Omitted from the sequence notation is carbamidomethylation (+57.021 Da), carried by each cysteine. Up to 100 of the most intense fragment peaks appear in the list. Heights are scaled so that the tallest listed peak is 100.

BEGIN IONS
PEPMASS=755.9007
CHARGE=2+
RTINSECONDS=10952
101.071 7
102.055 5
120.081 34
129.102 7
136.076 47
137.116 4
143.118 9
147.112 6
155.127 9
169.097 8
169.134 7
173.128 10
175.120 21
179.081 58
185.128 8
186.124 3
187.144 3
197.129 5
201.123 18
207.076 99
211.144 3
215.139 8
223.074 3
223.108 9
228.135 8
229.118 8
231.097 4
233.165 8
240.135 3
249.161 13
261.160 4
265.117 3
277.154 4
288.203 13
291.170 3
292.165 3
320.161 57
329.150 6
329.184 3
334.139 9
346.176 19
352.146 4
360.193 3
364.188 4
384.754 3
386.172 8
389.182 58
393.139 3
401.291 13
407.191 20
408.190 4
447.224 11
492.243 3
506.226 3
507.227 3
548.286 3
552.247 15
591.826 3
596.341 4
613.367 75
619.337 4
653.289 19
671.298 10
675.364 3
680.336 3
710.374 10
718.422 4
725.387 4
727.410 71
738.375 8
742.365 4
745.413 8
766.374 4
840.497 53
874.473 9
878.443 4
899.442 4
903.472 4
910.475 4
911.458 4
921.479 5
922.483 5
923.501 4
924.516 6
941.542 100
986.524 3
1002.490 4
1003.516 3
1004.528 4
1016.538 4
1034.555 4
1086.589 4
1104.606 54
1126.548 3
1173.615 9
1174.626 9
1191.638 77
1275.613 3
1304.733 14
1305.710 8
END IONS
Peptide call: (+43.01)-YLSYTLNPDLIR, high
Modifications: carbamylation on the N-terminus
Theoretical neutral mass: 1509.7827 Da
Precursor mass error: +2.7 ppm
Intensity explained: 73%
Cleavages seen: 10 of 11
Source protein: Aminopeptidase N (ANPEP, P15144)
Position in protein: 844-855
Protein's organism: Homo sapiens
Precursor neutral mass: 1509.787 Da
Marked peaks: y1 = 175.12; y2 = 288.20; y3 = 401.29; y5 = 613.37; y6 = 727.41; y7 = 840.50; y8 = 941.54; y9 = 1104.61; y10 = 1191.64; y11 = 1304.73; b1 = 207.08; b2 = 320.16; b3 = 407.19; b5 = 671.30; y5-NH3 = 596.34; y8-NH3 = 924.52; y9-H2O = 1086.59; b3-H2O = 389.18; b4-H2O = 552.25; b5-H2O = 653.29; b6-H2O = 766.37; a1 = 179.08; a2 = 292.17; int. LS-CO = 173.13; int. TL-CO = 187.14; int. TL-H2O = 197.13; int. LS = 201.12; int. TL = 215.14; int. LN = 228.14; int. DL = 229.12; int. YT = 265.12; int. TLN = 329.18; int. LSY-H2O = 346.18; int. LSY = 364.19; int. YTLN = 492.24; Y immonium = 136.08

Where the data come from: Origin (species): Homo sapiens. Experimental condition: material: prostate tissue, FFPE radical prostatectomy; extract: whole cell protein extract, FASP digest; method: super-SILAC spike-in, SAX fractionation, Q Exactive. The protein sample was treated with trypsin for digestion. How were the ions fragmented? By HCD.